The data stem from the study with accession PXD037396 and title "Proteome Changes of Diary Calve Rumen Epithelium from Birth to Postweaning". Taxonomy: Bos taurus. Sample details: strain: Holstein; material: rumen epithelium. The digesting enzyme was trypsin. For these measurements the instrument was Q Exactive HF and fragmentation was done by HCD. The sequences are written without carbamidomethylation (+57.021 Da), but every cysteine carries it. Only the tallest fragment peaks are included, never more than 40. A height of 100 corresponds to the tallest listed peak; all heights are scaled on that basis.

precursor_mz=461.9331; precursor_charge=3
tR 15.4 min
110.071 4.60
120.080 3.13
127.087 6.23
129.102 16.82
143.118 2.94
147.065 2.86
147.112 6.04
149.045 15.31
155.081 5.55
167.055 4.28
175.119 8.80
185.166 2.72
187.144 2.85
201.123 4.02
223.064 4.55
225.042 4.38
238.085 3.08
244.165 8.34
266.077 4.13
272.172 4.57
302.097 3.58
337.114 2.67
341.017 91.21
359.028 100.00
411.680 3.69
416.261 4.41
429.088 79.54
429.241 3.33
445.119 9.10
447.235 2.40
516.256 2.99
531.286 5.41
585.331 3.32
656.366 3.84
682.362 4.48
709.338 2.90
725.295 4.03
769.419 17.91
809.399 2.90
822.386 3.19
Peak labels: 129.102: y1-H2O, 244.165: y2, 147.112: y1, 656.366: b6
Match: LKN[Deamidated]GELENIKPK, 35%